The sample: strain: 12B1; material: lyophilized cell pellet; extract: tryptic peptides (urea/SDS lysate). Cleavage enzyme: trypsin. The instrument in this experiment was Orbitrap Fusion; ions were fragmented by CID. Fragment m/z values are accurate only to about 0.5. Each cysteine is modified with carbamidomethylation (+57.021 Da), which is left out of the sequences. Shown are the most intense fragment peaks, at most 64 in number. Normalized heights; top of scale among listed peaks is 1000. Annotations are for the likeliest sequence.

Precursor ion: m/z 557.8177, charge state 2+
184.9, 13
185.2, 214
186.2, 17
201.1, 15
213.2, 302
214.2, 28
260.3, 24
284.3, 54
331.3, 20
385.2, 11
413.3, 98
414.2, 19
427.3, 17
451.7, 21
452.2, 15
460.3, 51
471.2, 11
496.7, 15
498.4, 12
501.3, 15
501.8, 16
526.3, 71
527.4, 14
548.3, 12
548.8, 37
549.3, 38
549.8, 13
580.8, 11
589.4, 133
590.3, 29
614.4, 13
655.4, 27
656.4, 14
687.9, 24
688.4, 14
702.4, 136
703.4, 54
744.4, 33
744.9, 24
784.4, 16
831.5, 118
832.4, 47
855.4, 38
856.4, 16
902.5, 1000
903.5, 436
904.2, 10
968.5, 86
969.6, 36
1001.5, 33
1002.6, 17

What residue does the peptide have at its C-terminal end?
Lysine [K].

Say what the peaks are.
y2	260.3
y4	460.3
y5	589.4
y6	702.4
y7	831.5
y8	902.5
y8 2+	451.7
y9	1001.5
b2	213.2
b3	284.3
b4	413.3
b5	526.3
b6	655.4
b7	784.4
b8	855.4
b9	968.5
a2	185.2
precursor-H2O 2+	548.8
b4 isotope	414.2
b5 isotope	527.4
y5 isotope	590.3
b6 isotope	656.4
y6 isotope	703.4
y7 isotope	832.4
b8 isotope	856.4
y8 isotope	903.5
b9 isotope	969.6
y9 isotope	1002.6

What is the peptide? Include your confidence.
IVAEIEEALK
Confidence: 99%
Alternatives: none in contention

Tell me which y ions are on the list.
y2, y4, y5, y6, y7, y8 and y9.

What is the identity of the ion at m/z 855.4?
The signal at m/z 855.4 is annotated b8: the first 8 residues (IVAEIEEA), charge 1+.

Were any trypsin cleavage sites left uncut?
It has none.